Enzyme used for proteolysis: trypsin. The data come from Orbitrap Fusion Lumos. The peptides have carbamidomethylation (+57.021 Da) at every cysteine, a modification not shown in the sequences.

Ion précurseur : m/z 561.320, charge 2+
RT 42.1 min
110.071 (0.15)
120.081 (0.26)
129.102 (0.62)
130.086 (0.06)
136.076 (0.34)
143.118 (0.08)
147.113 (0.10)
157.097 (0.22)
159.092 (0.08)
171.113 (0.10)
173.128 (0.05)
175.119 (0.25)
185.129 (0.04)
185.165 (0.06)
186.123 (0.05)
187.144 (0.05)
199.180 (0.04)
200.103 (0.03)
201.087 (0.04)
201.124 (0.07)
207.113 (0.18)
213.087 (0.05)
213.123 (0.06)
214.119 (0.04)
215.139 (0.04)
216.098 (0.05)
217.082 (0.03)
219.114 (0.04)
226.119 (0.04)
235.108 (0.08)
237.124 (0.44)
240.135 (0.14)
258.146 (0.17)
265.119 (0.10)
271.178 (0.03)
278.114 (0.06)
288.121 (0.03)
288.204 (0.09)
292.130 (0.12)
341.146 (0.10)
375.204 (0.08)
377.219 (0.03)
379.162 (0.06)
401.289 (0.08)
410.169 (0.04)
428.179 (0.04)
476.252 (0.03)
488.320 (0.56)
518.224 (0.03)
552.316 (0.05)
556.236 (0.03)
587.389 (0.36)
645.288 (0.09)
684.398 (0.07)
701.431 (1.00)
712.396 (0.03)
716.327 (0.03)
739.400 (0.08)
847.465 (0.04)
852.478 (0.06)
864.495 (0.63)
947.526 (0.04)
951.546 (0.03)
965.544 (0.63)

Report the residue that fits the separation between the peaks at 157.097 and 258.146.
Gap of 101.049 observed, consistent with residue mass 101.048 for threonine (T).

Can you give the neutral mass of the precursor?
By the relation M = (m/z − 1.00728) × 2, M is 1120.625 Da.

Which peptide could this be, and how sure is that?
GVTYNVSLLR - 0.99

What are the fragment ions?
  129.102 a2
  136.076 Y immonium
  157.097 b2
  173.128 int VT-CO
  175.119 y1
  186.123 int NV-CO
  201.124 int VT
  214.119 int NV
  237.124 int TY-CO
  240.135 b3-H2O
  258.146 b3
  265.119 int TY
  271.178 y2-NH3
  278.114 int YN
  288.204 y2
  379.162 int TYN
  401.289 y3
  488.320 y4
  518.224 b5-NH3
  552.316 prec-H2O^2+
  587.389 y5
  701.431 y6
  847.465 y7-NH3
  864.495 y7
  947.526 b9
  965.544 y8

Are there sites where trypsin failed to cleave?
No, none.

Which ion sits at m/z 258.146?
m/z 258.146 is b3: the first 3 residues (GVT), charge 1+.